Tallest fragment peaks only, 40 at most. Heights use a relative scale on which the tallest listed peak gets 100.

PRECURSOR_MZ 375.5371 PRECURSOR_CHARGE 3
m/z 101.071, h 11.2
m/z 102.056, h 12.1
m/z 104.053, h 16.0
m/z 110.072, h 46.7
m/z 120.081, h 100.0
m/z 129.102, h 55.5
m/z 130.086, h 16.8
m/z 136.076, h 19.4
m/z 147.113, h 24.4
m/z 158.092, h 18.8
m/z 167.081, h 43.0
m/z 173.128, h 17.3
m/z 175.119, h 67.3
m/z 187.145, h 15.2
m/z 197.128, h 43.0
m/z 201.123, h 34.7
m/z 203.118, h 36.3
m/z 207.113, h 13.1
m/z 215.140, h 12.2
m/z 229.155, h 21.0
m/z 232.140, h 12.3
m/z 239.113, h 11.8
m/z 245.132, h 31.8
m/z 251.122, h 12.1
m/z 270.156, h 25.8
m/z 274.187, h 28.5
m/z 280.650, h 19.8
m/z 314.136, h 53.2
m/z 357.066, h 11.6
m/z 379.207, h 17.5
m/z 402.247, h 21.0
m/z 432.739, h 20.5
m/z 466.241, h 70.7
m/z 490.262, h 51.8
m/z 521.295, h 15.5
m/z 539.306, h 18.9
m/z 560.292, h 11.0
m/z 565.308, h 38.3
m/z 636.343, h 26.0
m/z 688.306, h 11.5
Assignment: HTHLAVSFGR
Chance of being right: 99%
Also possible: nothing close
Elemental formula: C50H77N17O13; Error: +0.7 ppm; Matched intensity: 42%; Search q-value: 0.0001; From protein: Immunoglobulin superfamily member 8 (IGSF8, Q969P0); Position in protein: 195-204; Measured neutral mass: 1123.589 Da; Residues the ladder does not order: H1-T2, H3-L4
Annotation:
120.081,Imm-F
466.241,y4
175.119,y1
110.072,Imm-H
565.308,y5
245.132,b4++
636.343,y6
280.650,b5++
158.092,y1-NH3
379.207,y3
232.140,y2
239.113,b2
560.292,b5

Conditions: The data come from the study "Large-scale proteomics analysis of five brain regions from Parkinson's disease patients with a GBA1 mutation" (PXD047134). The sample is from Homo sapiens. Non-targeted proteomics of post-mortem brain tissue from Parkinson's disease patients with a GBA1 mutation, idiopathic Parkinson's disease patients and matched controls. The study asks how protein levels and pathways differ between these groups across five brain regions. Sample details: material: brain tissue; clinical group: control. For digestion, trypsin was used. The fragmentation method was HCD, and the measurements were made on Q Exactive HF.